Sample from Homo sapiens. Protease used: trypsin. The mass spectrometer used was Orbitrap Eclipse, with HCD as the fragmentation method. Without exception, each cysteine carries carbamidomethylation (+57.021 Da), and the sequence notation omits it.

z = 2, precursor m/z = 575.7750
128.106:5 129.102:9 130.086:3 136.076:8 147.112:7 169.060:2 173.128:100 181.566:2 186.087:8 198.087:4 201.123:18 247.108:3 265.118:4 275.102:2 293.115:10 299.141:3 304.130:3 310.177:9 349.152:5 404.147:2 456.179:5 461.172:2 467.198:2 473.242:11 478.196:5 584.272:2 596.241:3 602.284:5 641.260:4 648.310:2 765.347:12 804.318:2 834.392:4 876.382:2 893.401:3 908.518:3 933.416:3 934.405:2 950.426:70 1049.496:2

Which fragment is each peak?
{"y1-H2O": 129.10, "y1-NH3": 130.09, "Y immonium": 136.08, "y1": 147.11, "a2": 173.13, "int GQ": 186.09, "b2": 201.12, "int YE-CO": 265.12, "int YE-H2O": 275.10, "int YE": 293.12, "y2": 310.18, "int GQY": 349.15, "int YEY": 456.18, "y3": 473.24, "int GQYE": 478.20, "y4-H2O": 584.27, "y4": 602.28, "y5": 765.35, "y6-NH3": 876.38, "y6": 893.40, "y7": 950.43, "y8": 1049.50}

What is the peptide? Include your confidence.
TVGQYEYYK (confident, 99%)

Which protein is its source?
Ephrin-B2 (EFNB2, P52799), residues 69 to 77.

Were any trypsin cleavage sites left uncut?
Zero missed sites.

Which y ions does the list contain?
y1, y2, y3, y4, y5, y6, y7 and y8.

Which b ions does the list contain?
b2.